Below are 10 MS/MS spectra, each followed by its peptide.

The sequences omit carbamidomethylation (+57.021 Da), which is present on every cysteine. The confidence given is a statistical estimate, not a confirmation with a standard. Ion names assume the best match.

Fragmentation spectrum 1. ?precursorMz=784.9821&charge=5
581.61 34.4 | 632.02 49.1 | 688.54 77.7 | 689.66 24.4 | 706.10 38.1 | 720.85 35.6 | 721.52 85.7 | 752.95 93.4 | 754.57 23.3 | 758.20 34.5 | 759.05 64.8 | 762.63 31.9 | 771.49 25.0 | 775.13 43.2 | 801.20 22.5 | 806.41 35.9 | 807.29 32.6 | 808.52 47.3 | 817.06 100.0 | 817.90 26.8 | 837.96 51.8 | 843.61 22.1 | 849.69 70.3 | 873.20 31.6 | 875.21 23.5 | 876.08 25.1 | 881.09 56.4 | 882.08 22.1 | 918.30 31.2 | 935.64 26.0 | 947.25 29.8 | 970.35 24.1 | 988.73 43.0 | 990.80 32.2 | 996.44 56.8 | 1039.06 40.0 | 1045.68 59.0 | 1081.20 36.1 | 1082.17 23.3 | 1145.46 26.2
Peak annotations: y23^3+ at 837.96; y26^3+ at 947.25; y27^3+ at 996.44; b8 at 935.64; b12^2+ at 706.10; b13^2+ at 762.63; b17^2+ at 988.73; b18^2+ at 1045.68; b19^2+ at 1081.20; b20^2+ at 1145.46; b22^3+ at 849.69
Matches: {"DLHEQALQFSQLLSHLDNAQQEITTTLGAHGDMMK": "probable, 90%"}
PTMs: none
Calculated monoisotopic mass: 3919.8833 Da
Intensity explained: 28%

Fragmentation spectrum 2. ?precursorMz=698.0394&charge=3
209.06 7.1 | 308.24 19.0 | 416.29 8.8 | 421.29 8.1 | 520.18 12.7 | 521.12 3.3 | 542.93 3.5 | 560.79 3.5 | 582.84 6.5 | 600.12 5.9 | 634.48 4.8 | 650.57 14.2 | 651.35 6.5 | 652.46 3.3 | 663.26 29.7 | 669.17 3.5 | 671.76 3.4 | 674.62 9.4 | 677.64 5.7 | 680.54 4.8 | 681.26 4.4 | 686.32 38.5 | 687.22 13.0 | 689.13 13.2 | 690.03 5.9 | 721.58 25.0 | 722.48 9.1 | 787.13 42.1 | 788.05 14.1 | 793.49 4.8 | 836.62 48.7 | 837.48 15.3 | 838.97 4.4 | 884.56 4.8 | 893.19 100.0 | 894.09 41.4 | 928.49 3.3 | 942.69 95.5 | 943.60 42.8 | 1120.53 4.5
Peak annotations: y4 at 416.29; y9 at 928.49; y10^2+ at 542.93; y11^2+ at 600.12; y12^2+ at 650.57; y13^2+ at 686.32; y14^2+ at 721.58; y15^2+ at 787.13; y16^2+ at 836.62; y17^2+ at 893.19; y18^2+ at 942.69; y19^3+ at 674.62; b2 at 209.06; b3 at 308.24; b4 at 421.29; b5 at 520.18; b8 at 793.49; b11^2+ at 582.84; b16^2+ at 838.97; b5 isotope at 521.12
Matches: {"AHVIVMAATNRPNSVDGALR": "confident, 99%"}
PTMs: none
Calculated monoisotopic mass: 2091.1007 Da
Intensity explained: 66%

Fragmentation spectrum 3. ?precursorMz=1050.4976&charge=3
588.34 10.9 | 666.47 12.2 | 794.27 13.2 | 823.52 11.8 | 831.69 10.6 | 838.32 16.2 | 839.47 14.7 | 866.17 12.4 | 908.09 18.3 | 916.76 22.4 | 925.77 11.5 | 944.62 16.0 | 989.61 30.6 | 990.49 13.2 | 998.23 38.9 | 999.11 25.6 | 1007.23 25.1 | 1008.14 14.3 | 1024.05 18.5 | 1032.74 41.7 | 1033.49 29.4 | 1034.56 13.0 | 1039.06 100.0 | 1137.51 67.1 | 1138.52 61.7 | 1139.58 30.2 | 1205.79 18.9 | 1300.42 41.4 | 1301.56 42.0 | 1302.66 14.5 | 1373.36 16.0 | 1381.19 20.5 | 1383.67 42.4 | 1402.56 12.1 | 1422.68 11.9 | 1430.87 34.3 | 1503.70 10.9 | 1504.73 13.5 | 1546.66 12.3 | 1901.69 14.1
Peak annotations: y6 at 666.47; y8 at 838.32; y11 at 1137.51; y12 at 1300.42; b13 at 1503.70; b15^2+ at 831.69; b17^2+ at 925.77; b18^2+ at 1007.23; b14-NH3^2+ or b14-H2O^2+ at 794.27; b17-H2O^2+ or b17-NH3^2+ at 916.76; y12 isotope at 1301.56
Matches: {"IEGNDIKTDQFEITGSTYSPDGDLYVGSK": "probable, 90%"}
PTMs: none
Calculated monoisotopic mass: 3148.4724 Da
Intensity explained: 28%

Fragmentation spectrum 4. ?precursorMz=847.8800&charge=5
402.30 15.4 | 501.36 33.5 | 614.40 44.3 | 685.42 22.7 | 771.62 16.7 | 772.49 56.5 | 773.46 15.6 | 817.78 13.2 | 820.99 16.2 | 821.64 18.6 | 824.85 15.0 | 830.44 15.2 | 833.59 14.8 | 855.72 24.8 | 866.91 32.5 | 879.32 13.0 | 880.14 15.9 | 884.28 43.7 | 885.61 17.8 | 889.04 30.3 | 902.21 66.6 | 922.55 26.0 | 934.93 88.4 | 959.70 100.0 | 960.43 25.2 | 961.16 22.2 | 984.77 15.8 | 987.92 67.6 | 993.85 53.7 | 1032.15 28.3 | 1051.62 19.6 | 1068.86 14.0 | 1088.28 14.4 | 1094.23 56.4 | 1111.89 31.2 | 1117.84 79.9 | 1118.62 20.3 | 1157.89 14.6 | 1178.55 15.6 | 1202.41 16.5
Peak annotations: y3 at 402.30; y4 at 501.36; y5 at 614.40; y6 at 685.42; y7 at 772.49; y8 at 885.61; b24^3+ at 855.72; b25^3+ at 879.32; b28^3+ at 993.85; b31^3+ at 1094.23; b32^3+ at 1117.84; b9-NH3 or b26^3+ at 922.55; y7 isotope at 773.46
Matches: {"ISSIQSIIPALEIANQAHKPLLIIAEDVDGEALSALVLNR": "probable, 90%"}
PTMs: none
Calculated monoisotopic mass: 4234.3577 Da
Intensity explained: 37%

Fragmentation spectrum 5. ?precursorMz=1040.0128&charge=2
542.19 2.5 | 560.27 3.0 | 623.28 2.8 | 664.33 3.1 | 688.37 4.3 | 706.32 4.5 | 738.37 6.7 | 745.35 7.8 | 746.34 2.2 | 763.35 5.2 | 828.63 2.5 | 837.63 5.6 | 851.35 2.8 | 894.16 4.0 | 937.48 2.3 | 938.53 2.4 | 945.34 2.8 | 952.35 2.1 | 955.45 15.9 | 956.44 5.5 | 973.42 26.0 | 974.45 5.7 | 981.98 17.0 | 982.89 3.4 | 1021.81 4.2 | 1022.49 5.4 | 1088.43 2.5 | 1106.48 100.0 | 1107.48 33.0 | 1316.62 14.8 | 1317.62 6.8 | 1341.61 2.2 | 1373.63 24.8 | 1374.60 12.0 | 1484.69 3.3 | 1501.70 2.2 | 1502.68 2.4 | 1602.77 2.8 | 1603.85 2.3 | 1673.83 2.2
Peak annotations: y4 at 623.28; y5 at 738.37; y6 at 851.35; y7 at 952.35; y9 at 1106.48; y11 at 1316.62; y12 at 1373.63; y13 at 1501.70; y14 at 1602.77; y15 at 1673.83; y16^2+ at 894.16; b6 at 706.32; b7 at 763.35; b9 at 973.42; b13 at 1341.61; y9-H2O at 1088.43; y13-NH3 at 1484.69; b5-H2O at 560.27; b6-H2O at 688.37; b7-H2O at 745.35; b9-H2O at 955.45; b9 isotope at 974.45; y9 isotope at 1107.48; y11 isotope at 1317.62; y12 isotope at 1374.60; y13 isotope at 1502.68; y14 isotope at 1603.85
Matches: {"EYIATQGPIPGTIDDFWR": "confident, 99%"}
PTMs: none
Calculated monoisotopic mass: 2078.0109 Da
Intensity explained: 84%

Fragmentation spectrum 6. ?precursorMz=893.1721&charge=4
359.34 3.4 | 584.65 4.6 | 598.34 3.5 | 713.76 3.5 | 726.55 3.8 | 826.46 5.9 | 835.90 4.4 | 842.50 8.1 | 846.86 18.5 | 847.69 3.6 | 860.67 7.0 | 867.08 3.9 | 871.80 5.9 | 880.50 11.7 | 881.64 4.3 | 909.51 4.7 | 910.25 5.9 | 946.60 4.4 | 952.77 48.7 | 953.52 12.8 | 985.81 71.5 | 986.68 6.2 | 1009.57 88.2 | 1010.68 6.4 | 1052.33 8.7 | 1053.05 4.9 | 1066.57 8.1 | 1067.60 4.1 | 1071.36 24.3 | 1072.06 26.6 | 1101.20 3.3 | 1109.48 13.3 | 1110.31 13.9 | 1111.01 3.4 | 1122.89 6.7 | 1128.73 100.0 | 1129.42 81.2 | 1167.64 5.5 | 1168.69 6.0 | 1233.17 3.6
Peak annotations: y10 at 1009.57; y11 at 1066.57; y12 at 1167.64; y26^3+ at 860.67; y28^3+ at 952.77; y29^3+ at 985.81; y31^3+ at 1052.33; y32^3+ at 1071.36; y34^3+ at 1128.73; b4 at 359.34; b7-H2O at 598.34; y10 isotope at 1010.68; y11 isotope at 1067.60
Matches: {"SVGDGEAVEFDVVEGEKGNEAANVTGPEGAHVQGSK": "probable, 90%"}
PTMs: none
Calculated monoisotopic mass: 3568.6554 Da
Intensity explained: 58%

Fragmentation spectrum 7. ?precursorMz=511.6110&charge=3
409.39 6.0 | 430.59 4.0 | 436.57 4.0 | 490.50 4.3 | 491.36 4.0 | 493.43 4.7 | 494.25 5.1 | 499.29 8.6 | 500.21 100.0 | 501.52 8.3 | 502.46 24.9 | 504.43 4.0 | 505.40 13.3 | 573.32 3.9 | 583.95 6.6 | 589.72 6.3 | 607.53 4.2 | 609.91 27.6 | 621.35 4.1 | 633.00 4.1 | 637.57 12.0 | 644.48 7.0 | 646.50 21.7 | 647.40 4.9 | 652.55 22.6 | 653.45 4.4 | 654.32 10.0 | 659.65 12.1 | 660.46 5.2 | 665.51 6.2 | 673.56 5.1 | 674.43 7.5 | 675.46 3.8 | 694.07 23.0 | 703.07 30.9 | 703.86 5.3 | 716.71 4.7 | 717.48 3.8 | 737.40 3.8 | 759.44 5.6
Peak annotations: y5 at 502.46; y7 at 644.48; y8 at 759.44; y10^2+ at 499.29; y12^2+ at 646.50; y13^2+ at 703.07; b5 at 673.56; y12-H2O^2+ at 637.57; b13^2+ or y13-H2O^2+ at 694.07
Matches: {"KIFFHTDAAQAVGK": "confident, 99%"}
PTMs: none
Calculated monoisotopic mass: 1531.8147 Da
Intensity explained: 31%

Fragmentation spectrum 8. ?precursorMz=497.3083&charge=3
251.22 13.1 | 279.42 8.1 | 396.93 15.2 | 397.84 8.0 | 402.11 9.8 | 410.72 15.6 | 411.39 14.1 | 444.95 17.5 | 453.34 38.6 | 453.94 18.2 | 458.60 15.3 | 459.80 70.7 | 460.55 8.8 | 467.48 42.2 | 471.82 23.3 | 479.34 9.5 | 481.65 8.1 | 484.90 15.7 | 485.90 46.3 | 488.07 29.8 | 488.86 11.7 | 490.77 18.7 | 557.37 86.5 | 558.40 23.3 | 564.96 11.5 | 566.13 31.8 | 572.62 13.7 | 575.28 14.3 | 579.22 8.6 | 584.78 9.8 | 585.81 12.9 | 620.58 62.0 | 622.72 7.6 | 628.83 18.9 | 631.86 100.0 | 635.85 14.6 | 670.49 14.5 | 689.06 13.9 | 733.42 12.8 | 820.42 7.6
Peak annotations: y5 at 557.37; y5^2+ at 279.42; y6 at 670.49; y11^2+ at 620.58; y12^2+ at 689.06; y12^3+ at 459.80; b2 at 251.22; b7 at 820.42; b7^2+ at 410.72; b8^2+ at 467.48; b10^2+ at 572.62; b11^2+ at 628.83; b5-H2O at 575.28; y5 isotope at 558.40
Matches: {"LHDKVNIIPLISK": "confident, 99%"}
PTMs: none
Calculated monoisotopic mass: 1488.9028 Da
Intensity explained: 44%

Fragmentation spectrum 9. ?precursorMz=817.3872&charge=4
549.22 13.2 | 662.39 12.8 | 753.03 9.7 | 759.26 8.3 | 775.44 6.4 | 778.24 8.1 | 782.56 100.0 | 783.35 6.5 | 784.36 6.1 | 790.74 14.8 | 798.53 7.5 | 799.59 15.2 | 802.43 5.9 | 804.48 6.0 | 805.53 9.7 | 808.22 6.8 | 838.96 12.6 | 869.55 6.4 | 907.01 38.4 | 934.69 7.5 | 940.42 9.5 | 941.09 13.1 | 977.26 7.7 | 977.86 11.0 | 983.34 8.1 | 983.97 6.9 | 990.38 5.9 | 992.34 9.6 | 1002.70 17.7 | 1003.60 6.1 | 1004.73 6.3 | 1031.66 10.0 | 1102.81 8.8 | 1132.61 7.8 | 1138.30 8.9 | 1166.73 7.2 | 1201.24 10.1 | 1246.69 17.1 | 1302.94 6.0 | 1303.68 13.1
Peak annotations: y5 at 549.22; y6 at 662.39; y7 at 775.44; y15^2+ at 778.24; b20^2+ at 1102.81; b21^2+ at 1138.30; b22^2+ at 1166.73; b23^2+ at 1246.69; b24^2+ at 1302.94; b9-NH3 at 940.42; b18-H2O^2+ at 983.34; b16^2+ or b25^3+ at 907.01; y9 or b18^2+ at 992.34
Matches: {"AGLPNEDMEFVQFHPTGIYGAGCLITEGSR": "probable, 90%"}
PTMs: only the fixed ones
Calculated monoisotopic mass: 3265.5172 Da
Intensity explained: 31%

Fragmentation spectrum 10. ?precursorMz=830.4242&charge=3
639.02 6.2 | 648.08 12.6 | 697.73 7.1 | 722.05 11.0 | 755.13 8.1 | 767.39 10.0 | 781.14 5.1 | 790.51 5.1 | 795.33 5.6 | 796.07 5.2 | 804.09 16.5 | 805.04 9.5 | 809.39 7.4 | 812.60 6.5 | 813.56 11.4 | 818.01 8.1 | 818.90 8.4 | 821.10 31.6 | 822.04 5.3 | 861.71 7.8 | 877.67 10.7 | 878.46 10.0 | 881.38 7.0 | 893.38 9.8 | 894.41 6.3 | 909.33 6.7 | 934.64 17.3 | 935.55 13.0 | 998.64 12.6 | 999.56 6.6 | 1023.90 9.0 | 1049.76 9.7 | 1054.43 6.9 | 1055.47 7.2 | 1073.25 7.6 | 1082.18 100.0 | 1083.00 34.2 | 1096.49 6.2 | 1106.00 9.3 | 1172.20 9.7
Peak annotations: y11^2+ at 648.08; y19^2+ at 1082.18; y19^3+ at 722.05; b16^2+ at 813.56; b19^2+ at 998.64; b22^2+ at 1172.20; y14-H2O^2+ at 818.01; y16^2+ or b18^2+ at 934.64
Matches: {"AAAIPVVSQDDKTAEEEIQSLM[Oxidation]K": "probable, 90%"}
PTMs: oxidation on M22
Calculated monoisotopic mass: 2488.2367 Da
Intensity explained: 37%

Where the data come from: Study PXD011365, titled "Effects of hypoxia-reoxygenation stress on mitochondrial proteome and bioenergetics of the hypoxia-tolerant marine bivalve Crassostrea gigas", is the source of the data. The biological material was derived from Magallana gigas. The proteins underwent trypsin digestion. Low-resolution MS/MS; allow 0.5 m/z on fragment masses.